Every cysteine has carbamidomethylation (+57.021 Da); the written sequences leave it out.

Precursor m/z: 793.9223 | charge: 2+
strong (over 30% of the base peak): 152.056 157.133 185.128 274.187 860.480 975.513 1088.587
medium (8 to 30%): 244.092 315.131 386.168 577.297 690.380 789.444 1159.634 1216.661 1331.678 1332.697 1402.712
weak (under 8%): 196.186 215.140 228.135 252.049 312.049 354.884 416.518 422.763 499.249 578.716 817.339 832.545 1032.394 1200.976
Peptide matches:
- AIADGAIDAVITSDVR	secure, 99%
Mods: none
Explained intensity: 77%
Bond coverage: 11 of 15
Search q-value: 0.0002
Source protein: 26S proteasome non-ATPase regulatory subunit 3 (rpn-3, Q04908)
Position in protein: 409-424
Protein's organism: Caenorhabditis elegans
Precursor neutral mass: 1585.830 Da
Order not fixed by the main ion series: A1-I2, T12-D14, V15-R16
Peak labels: y2 (274.187), y5 (577.297), y6 (690.380), y7 (789.444), y8 (860.480), y9 (975.513), y10 (1088.587), y11 (1159.634), y12 (1216.661), y13 (1331.678), y14 (1402.712), b2 (185.128), b6 (499.249), a2 (157.133), internal IT (215.140), internal ADG (244.092), internal ADGA (315.131)

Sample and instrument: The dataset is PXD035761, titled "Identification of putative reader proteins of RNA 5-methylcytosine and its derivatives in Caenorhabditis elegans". The sample is from Caenorhabditis elegans. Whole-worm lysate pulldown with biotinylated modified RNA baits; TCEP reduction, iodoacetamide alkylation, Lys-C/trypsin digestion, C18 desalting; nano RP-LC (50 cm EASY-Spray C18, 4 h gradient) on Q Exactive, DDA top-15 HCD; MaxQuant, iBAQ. Conditions of this sample: material: whole worm lysate, RNA bait pulldown; time: gravid adult; medium: NGM plates with E. coli HB101. Cleavage enzyme: trypsin. What were the spectra measured on? Q Exactive. The software merged each recognised isotope cluster into one peak at charge 1.